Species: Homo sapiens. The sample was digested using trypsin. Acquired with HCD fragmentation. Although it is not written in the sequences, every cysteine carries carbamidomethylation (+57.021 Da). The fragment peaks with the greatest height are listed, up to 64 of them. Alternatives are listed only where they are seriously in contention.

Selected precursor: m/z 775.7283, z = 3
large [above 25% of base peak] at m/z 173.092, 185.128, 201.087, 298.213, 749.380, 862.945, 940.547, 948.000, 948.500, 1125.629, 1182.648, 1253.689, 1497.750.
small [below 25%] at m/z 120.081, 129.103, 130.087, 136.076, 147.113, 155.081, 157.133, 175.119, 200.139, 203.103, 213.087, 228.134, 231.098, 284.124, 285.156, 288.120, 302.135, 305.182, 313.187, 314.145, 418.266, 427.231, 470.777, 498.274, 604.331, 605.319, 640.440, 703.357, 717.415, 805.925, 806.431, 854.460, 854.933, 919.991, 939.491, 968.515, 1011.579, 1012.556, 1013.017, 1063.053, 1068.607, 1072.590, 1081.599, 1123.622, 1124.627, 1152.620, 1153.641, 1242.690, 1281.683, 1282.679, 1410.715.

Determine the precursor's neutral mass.
2324.163 Da, from (m/z − 1.00728) × 3.

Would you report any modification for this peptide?
Yes, the peptide has deamidation on Q2.

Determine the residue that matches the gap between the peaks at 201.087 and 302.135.
Here the gap is 101.048, a match for threonine (T) with its residue mass of 101.048.

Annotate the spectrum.
y(1) +K 147.113
y(3) +GT 305.182
y(4) +I 418.266
y(6) +GE 604.331
y(7) +L 717.415
y(9) +NH 968.515
y(10) +L 1081.599
y(12) +EA 1281.683
y(13) +E 1410.715
y(14) +S 1497.750
y(14) 2+ 749.380
y(15) 2+ +I 805.925
y(16) 2+ +N 862.945
y(18) 2+ +GI 948.000
y(20) 2+ +TE 1063.053
b(2) +AQ(+0.98) 201.087
b(3) +T 302.135
y(1)-H2O 129.103
y(1)-NH3 130.087
y(18)-NH3 2+ 939.491
b(3)-H2O 284.124
a(2) 173.092
internal GIN 285.156
internal TEG 288.120
y(15) 2+ isotope 806.431
y(18) 2+ isotope 948.500
y(12) isotope 1282.679

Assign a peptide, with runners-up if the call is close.
AQ(+0.98)TEGINISEEALNHLGEIGTK
ID confidence: 0.99
Alternatives: none close